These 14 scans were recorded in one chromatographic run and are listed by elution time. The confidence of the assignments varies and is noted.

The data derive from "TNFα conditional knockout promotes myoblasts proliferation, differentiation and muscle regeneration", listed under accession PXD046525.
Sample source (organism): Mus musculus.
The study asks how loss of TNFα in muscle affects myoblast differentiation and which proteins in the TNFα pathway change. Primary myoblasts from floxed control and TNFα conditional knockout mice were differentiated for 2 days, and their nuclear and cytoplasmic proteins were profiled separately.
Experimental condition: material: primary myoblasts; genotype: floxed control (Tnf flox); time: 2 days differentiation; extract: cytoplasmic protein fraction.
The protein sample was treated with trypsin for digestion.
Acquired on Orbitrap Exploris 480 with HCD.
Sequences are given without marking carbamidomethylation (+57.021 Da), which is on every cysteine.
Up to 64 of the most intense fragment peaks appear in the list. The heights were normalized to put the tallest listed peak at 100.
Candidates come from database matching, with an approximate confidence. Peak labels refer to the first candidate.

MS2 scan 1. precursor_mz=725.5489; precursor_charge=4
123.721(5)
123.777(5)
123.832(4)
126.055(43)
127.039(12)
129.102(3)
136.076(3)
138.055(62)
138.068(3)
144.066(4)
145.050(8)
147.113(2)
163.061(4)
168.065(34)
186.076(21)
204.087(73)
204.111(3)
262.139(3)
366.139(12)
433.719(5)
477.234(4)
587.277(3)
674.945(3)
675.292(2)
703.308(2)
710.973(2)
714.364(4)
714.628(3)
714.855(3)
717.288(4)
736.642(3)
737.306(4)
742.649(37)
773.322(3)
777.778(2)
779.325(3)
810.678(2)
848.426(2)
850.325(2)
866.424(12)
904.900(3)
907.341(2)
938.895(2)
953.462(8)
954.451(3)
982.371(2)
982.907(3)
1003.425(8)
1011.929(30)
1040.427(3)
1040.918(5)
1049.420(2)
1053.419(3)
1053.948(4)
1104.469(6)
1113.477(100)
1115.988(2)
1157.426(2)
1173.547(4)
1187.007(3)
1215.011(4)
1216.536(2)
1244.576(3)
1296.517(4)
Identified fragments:
147.11	y1
262.14	y2
866.42	y7
433.72	y7++
953.46	y8
477.23	y8++
1173.55	y10
587.28	y10++
1244.58	y11
850.33	b7
907.34	b8
1157.43	b10
938.90	b16++
129.10	y1-H2O
848.43	y7-H2O
138.06	oxonium HexNAc fragment
144.07	oxonium HexNAc fragment
168.07	oxonium HexNAc-2H2O
186.08	oxonium HexNAc-H2O
204.09	oxonium HexNAc
366.14	oxonium HexHexNAc
674.95	Y0+++
742.65	Y1+++
1011.93	Y0++
1113.48	Y1++
1215.01	Y2++
136.08	immonium Y
Best candidate: CNKSCEAGYSPSYKEDK plus an N-glycan near 876 Da; its composition is open
Estimated confidence: 0.90

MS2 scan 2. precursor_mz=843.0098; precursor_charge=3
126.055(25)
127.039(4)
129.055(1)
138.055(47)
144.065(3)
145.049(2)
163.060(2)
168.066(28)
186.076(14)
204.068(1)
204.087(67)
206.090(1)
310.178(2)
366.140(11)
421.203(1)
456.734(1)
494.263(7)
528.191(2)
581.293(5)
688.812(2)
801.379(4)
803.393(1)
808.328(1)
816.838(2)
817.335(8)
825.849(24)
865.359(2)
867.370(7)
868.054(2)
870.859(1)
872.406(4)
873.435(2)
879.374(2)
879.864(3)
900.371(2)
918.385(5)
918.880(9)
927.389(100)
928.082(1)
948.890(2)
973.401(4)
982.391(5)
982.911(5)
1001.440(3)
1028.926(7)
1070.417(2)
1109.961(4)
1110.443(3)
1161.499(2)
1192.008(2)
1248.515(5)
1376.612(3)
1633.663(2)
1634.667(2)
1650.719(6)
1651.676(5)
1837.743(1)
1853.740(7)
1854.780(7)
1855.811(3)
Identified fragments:
310.18	y2
494.26	y4
581.29	y5
801.38	y7
872.41	y8
1001.44	y9
1161.50	y10
1248.52	y11
1376.61	y12
688.81	y12++
1070.42	b9
138.06	oxonium HexNAc fragment
144.07	oxonium HexNAc fragment
168.07	oxonium HexNAc-2H2O
186.08	oxonium HexNAc-H2O
204.09	oxonium HexNAc
366.14	oxonium HexHexNAc
528.19	oxonium Hex2HexNAc
825.85	Y0++
927.39	Y1++
1028.93	Y2++
1109.96	Y3++
1650.72	Y0
1853.74	Y1
Best candidate: CNKSCEAGYSPSYK, glycosylated (about 876 Da of glycan, composition uncertain)
Estimated confidence: 0.90

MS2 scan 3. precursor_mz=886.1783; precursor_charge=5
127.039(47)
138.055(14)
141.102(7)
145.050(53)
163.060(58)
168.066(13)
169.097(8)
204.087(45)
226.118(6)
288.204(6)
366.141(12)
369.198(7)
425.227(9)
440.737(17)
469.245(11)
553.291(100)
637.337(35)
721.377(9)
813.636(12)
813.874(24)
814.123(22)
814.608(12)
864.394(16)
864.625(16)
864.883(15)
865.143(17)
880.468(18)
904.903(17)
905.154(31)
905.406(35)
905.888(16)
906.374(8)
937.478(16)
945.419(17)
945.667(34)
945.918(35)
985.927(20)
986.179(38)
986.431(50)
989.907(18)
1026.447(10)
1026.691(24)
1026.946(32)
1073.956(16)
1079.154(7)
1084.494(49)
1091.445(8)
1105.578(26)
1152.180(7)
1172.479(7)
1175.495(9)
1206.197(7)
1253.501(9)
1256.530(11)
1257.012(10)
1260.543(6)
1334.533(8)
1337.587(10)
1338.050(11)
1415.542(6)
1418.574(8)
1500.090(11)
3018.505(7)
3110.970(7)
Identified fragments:
288.20	y2
880.47	y8
440.74	y8++
937.48	y9
469.25	y9++
1105.58	y11
553.29	y11++
369.20	y11+++
637.34	y13++
425.23	y13+++
721.38	y15++
138.06	oxonium HexNAc fragment
168.07	oxonium HexNAc-2H2O
204.09	oxonium HexNAc
366.14	oxonium HexHexNAc
813.64	Y1++++
864.39	Y2++++
904.90	Y3++++
945.42	Y4++++
985.93	Y5++++
1084.49	Y1+++
1152.18	Y2+++
1206.20	Y3+++
226.12	internal PAG
905.15	Y3++++ isotope
905.41	Y3++++ 2nd isotope
945.67	Y4++++ isotope
945.92	Y4++++ 2nd isotope
986.18	Y5++++ isotope
986.43	Y5++++ 2nd isotope
Best candidate: DSEAFCHRN[Glycan:HexNAc2Hex6]CSAATPAPAPAGPASHAELR
Estimated confidence: 0.90
Modified residues: an N-glycan of composition HexNAc2Hex6 on N9; Elemental formula: C178H280N44O83S2; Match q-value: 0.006; Source protein: Cartilage-associated protein (Crtap, Q9CYD3); Stretches of unproven order: D1-T14, P15-A16, P17-A18, P19-A20, P22-E27, L28-R29

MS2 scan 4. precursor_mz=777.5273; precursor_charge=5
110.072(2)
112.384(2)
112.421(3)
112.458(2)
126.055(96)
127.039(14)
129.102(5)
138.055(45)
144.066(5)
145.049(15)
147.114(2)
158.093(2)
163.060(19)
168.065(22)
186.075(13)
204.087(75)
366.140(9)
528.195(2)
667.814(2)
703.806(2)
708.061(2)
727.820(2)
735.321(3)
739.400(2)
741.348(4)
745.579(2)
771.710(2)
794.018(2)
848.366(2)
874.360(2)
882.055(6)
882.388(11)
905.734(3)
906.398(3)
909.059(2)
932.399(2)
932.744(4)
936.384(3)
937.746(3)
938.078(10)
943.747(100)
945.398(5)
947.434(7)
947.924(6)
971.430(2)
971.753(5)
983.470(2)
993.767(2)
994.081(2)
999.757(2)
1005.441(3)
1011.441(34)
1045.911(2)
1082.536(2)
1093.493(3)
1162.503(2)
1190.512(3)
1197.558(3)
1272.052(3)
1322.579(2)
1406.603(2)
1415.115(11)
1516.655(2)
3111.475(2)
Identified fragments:
147.11	y1
739.40	y6
983.47	y8
1082.54	y9
1197.56	y10
667.81	y11++
741.35	y12++
947.43	y16++
1093.49	y18++
1190.51	y20++
794.02	y20+++
1272.05	y21++
848.37	y21+++
1322.58	y22++
882.06	y22+++
905.73	y23+++
936.38	b8
874.36	b15++
1045.91	b18++
129.10	y1-H2O
158.09	a2
138.06	oxonium HexNAc fragment
144.07	oxonium HexNAc fragment
168.07	oxonium HexNAc-2H2O
186.08	oxonium HexNAc-H2O
204.09	oxonium HexNAc
366.14	oxonium HexHexNAc
528.20	oxonium Hex2HexNAc
708.06	Y0++++
943.75	Y0+++
1011.44	Y1+++
1415.12	Y0++
1516.66	Y1++
110.07	immonium H
882.39	y22+++ isotope
Best candidate: N[Glycan:HexNAc2Hex4]ATYGHYEPGEEFHDVEDAETYKK
Estimated confidence: 0.90
Modified residues: an N-glycan of composition HexNAc2Hex4 on N1; Elemental formula: C165H239N33O75; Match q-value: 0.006; Source protein: Reticulocalbin-3 (Rcn3, Q8BH97); Stretches of unproven order: G5-H6, Y7-E8, P9-E12, E17-D18, A19-K23

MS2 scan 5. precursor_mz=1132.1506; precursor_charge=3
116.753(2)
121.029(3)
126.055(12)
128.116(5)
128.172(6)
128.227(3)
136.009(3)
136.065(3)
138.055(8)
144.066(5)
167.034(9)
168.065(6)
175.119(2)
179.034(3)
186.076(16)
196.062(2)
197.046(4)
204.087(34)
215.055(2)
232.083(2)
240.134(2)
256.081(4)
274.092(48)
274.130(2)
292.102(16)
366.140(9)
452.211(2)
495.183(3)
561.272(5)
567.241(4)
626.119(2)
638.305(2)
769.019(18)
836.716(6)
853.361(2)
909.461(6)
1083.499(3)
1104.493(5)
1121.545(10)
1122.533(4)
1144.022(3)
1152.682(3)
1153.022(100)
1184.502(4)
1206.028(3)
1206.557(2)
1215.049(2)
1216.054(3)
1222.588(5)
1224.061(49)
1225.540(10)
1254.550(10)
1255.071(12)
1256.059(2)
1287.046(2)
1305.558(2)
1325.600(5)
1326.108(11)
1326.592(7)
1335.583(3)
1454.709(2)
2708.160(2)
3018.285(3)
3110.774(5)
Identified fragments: none
Best candidate: unknown

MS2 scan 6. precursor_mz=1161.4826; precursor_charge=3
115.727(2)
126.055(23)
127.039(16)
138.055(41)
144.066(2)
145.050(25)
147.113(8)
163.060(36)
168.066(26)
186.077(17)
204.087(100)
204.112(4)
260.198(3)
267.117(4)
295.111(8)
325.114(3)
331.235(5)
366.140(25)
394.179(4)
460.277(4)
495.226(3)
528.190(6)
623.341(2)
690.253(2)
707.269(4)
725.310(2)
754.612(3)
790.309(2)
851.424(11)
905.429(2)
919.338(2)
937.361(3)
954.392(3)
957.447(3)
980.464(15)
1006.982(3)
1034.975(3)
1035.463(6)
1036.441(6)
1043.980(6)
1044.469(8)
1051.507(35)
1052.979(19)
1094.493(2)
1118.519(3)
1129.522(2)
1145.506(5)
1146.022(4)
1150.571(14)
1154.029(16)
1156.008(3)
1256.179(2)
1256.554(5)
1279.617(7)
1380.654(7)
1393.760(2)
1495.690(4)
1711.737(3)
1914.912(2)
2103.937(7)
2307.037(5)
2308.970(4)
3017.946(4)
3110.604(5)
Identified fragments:
147.11	y1
260.20	y2
331.24	y3
460.28	y4
623.34	y5
851.42	y7
980.46	y8
1051.51	y9
1150.57	y10
1279.62	y11
1380.65	y12
1495.69	y13
905.43	y16++
295.11	b2
394.18	b3
495.23	b4
954.39	b8
707.27	b6-NH3
937.36	b8-NH3
267.12	a2
138.06	oxonium HexNAc fragment
144.07	oxonium HexNAc fragment
168.07	oxonium HexNAc-2H2O
186.08	oxonium HexNAc-H2O
204.09	oxonium HexNAc
366.14	oxonium HexHexNAc
528.19	oxonium Hex2HexNAc
1154.03	Y1++
2103.94	Y0
2307.04	Y1
Best candidate: MYVTN[Glycan:HexNAc2Hex6]DTEVAENNYEALK
Estimated confidence: 0.90
Modified residues: an N-glycan of composition HexNAc2Hex6 on N5; Elemental formula: C142H224N24O74S; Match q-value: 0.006; Source protein: Lysosomal protective protein (Ctsa, P16675); Stretches of unproven order: M1-Y2

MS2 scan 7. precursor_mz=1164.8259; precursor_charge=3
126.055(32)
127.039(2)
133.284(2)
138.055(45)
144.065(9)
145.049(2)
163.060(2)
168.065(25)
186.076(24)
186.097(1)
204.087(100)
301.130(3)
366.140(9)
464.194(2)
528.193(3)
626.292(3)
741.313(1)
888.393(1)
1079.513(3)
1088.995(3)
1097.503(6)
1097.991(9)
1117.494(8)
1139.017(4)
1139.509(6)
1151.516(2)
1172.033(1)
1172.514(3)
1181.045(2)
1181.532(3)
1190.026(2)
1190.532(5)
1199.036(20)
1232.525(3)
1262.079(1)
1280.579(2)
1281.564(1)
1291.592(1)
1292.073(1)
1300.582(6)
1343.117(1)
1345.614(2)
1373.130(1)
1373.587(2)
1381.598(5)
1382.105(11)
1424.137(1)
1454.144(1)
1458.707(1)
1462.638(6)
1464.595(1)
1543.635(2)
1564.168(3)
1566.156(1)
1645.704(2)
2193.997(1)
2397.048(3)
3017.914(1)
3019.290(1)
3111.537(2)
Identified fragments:
626.29	y5
741.31	y6
888.39	y7
1117.49	y10
1232.53	y11
1345.61	y12
1458.71	y13
301.13	b2
464.19	b3
138.06	oxonium HexNAc fragment
144.07	oxonium HexNAc fragment
168.07	oxonium HexNAc-2H2O
186.08	oxonium HexNAc-H2O
204.09	oxonium HexNAc
366.14	oxonium HexHexNAc
528.19	oxonium Hex2HexNAc
1097.50	Y0++
1199.04	Y1++
1300.58	Y2++
1381.60	Y3++
1462.64	Y4++
1543.64	Y5++
2194.00	Y0
2397.05	Y1
1382.11	Y3++ isotope
Best candidate: YHYN[Glycan:HexNAc4Hex3]GTLLDGTAFDNSYSR
Estimated confidence: 0.90
Modified residues: an N-glycan of composition HexNAc4Hex3 on N4; Elemental formula: C147H218N30O68; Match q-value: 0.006; Source protein: Peptidyl-prolyl cis-trans isomerase FKBP10 (Fkbp10, Q61576); Stretches of unproven order: Y1-H2, N4-T6, G10-A12, N15-R19

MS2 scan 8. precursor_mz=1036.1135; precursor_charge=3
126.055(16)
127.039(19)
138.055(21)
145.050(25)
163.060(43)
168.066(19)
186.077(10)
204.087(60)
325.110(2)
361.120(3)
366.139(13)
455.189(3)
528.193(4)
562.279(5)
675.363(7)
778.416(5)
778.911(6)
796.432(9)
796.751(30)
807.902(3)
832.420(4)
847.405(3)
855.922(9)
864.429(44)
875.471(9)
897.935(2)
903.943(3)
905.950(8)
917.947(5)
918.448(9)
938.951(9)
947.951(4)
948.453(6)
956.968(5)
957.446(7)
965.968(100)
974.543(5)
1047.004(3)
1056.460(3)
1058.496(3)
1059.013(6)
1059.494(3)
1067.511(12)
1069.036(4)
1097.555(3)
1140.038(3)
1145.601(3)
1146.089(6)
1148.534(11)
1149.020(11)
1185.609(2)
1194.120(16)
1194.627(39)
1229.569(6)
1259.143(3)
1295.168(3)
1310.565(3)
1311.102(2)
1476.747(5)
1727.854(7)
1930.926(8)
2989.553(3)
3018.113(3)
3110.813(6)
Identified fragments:
562.28	y4
675.36	y5
875.47	y7
974.54	y8
1476.75	y13
138.06	oxonium HexNAc fragment
168.07	oxonium HexNAc-2H2O
186.08	oxonium HexNAc-H2O
204.09	oxonium HexNAc
366.14	oxonium HexHexNAc
528.19	oxonium Hex2HexNAc
864.43	Y0++
965.97	Y1++
1067.51	Y2++
1148.53	Y3++
1229.57	Y4++
1310.57	Y5++
1727.85	Y0
1930.93	Y1
Best candidate: N[Glycan:HexNAc2Hex6]HSNSDVVSIICNLR
Estimated confidence: 0.90
Modified residues: an N-glycan of composition HexNAc2Hex6 on N1; Elemental formula: C122H204N26O65S; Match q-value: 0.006; Source protein: Integrin alpha-11 (Itga11, P61622); Stretches of unproven order: N1-H2, S3-V7, S9-I10, C12-R15

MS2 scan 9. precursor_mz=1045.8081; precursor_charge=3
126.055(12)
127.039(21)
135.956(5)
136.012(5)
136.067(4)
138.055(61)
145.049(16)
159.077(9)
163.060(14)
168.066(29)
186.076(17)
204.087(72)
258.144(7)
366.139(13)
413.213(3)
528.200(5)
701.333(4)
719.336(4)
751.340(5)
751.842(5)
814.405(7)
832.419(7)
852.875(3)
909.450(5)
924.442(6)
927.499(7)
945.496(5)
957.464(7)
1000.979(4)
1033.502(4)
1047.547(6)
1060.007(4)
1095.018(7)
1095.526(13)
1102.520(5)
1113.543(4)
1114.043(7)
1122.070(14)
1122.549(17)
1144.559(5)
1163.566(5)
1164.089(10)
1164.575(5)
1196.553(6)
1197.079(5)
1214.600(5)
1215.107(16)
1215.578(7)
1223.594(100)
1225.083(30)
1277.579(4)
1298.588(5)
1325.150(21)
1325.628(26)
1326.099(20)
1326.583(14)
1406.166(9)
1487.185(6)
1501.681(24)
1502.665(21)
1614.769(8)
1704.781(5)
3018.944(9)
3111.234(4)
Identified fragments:
413.21	y3
1298.59	y10
159.08	b2
258.14	b3
719.34	b7
832.42	b8
945.50	b9
814.41	b8-H2O
927.50	b9-H2O
138.06	oxonium HexNAc fragment
168.07	oxonium HexNAc-2H2O
186.08	oxonium HexNAc-H2O
204.09	oxonium HexNAc
366.14	oxonium HexHexNAc
1223.59	Y1++
1487.19	Y4++
Best candidate: SAVSTSWLLPYN[Glycan:HexNAc2Hex3]HTWSHEK
Estimated confidence: 0.90
Modified residues: an N-glycan of composition HexNAc2Hex3 on N12; Elemental formula: C137H203N29O55; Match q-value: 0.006; Source protein: Lysosomal phospholipase A and acyltransferase (Pla2g15, Q8VEB4); Stretches of unproven order: S1-A2, S4-W7, P10-S16, H17-K19

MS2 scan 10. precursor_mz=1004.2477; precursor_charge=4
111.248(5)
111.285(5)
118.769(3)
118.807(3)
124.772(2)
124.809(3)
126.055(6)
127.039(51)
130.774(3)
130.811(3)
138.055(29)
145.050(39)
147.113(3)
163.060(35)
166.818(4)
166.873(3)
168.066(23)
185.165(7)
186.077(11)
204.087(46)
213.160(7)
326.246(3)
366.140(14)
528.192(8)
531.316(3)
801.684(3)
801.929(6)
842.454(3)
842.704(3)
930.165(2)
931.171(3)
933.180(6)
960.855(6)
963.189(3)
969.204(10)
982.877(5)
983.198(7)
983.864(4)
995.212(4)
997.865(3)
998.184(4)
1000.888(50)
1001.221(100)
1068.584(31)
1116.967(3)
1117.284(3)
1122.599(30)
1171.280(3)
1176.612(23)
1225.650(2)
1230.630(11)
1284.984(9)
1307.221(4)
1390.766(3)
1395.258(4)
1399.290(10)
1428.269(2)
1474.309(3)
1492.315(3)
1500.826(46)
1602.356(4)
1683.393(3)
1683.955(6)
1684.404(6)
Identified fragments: none
Best candidate: no confident match

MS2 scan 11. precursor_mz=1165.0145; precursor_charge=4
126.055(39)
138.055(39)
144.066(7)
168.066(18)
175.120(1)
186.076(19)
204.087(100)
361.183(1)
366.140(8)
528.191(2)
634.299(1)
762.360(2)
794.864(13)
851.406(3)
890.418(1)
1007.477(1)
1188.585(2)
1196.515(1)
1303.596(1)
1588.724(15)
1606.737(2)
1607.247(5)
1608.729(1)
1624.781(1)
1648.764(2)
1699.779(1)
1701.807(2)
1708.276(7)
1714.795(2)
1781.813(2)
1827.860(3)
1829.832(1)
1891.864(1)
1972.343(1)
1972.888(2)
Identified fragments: none
Best candidate: unknown

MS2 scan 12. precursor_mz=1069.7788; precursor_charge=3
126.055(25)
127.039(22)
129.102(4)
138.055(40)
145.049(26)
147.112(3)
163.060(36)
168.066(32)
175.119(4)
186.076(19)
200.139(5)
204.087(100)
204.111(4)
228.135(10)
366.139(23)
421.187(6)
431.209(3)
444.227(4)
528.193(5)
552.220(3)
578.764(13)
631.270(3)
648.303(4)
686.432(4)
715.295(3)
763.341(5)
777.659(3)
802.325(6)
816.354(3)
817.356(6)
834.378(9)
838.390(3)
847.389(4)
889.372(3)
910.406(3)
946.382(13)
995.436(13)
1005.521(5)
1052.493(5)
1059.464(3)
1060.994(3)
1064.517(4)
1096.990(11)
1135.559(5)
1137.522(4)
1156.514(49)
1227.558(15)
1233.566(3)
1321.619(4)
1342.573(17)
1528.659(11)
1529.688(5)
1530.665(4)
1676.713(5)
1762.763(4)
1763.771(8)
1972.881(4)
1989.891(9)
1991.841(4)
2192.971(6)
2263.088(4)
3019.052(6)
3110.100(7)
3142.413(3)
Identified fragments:
147.11	y1
421.19	y3
552.22	y4
715.30	y5
802.33	y6
889.37	y7
946.38	y8
1059.46	y9
1156.51	y10
578.76	y10++
1227.56	y11
1342.57	y12
1528.66	y13
1762.76	y15
228.14	b2
648.30	b5
763.34	b6
834.38	b7
129.10	y1-H2O
444.23	b4-H2O
816.35	b7-H2O
817.36	b7-NH3
200.14	a2
138.06	oxonium HexNAc fragment
168.07	oxonium HexNAc-2H2O
186.08	oxonium HexNAc-H2O
204.09	oxonium HexNAc
366.14	oxonium HexHexNAc
528.19	oxonium Hex2HexNAc
995.44	Y0++
1096.99	Y1++
1989.89	Y0
2192.97	Y1
1763.77	y15 isotope
Best candidate: N[Glycan:HexNAc2Hex5]LSFWDAPLGSSYMCNK picked at isotope +1
Estimated confidence: 0.90
Modified residues: an N-glycan of composition HexNAc2Hex5 on N1; Elemental formula: C134H204N24O62S2; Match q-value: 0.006; Source protein: Lysosome-associated membrane glycoprotein 2 (Lamp2, P17047); Stretches of unproven order: N1-L2, S3-F4, C15-N16

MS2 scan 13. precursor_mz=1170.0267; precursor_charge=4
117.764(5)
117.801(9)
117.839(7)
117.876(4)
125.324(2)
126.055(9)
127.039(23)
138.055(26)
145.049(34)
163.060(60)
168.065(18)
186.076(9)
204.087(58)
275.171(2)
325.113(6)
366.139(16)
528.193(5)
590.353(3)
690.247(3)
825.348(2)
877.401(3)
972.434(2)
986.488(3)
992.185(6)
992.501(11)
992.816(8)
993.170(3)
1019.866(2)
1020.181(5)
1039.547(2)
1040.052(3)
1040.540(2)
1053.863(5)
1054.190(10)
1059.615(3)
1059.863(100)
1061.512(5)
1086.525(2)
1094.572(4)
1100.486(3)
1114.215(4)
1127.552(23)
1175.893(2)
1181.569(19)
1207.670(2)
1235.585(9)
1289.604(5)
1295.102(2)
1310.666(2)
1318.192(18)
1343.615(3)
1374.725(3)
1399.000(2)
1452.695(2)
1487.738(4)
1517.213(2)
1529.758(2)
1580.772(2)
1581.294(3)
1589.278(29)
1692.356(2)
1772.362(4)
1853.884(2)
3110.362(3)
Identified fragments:
275.17	y2
590.35	y5
825.35	b7
972.43	b8
1100.49	b9
1086.53	b18++
1207.67	y10-H2O
138.06	oxonium HexNAc fragment
168.07	oxonium HexNAc-2H2O
186.08	oxonium HexNAc-H2O
204.09	oxonium HexNAc
366.14	oxonium HexHexNAc
528.19	oxonium Hex2HexNAc
992.19	Y0+++
1059.86	Y1+++
1127.55	Y2+++
1181.57	Y3+++
1235.59	Y4+++
1289.60	Y5+++
1487.74	Y0++
1589.28	Y1++
Best candidate: WGLSDEHFQPRPEAVQFFN[Glycan:HexNAc2Hex8]VTTLQK
Estimated confidence: 0.90
Modified residues: an N-glycan of composition HexNAc2Hex8 on N19; Elemental formula: C201H306N38O89; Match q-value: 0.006; Source protein: Cartilage-associated protein (Crtap, Q9CYD3); Stretches of unproven order: W1-H7, P10-F18, N19-V20, T21-L23, Q24-K25

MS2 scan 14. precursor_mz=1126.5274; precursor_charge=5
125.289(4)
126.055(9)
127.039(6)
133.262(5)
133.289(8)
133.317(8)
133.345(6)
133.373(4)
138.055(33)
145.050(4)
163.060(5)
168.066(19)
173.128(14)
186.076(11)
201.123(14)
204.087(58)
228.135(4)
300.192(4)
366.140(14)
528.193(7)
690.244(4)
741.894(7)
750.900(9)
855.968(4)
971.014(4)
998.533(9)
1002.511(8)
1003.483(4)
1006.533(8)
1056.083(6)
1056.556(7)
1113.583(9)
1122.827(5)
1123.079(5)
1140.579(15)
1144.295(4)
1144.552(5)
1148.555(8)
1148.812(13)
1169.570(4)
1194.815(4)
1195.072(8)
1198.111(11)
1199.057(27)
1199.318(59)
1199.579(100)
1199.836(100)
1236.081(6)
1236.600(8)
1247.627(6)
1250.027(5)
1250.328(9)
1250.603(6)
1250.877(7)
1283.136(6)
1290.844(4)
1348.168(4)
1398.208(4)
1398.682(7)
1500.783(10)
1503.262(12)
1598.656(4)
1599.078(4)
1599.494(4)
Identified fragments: none
Best candidate: unidentified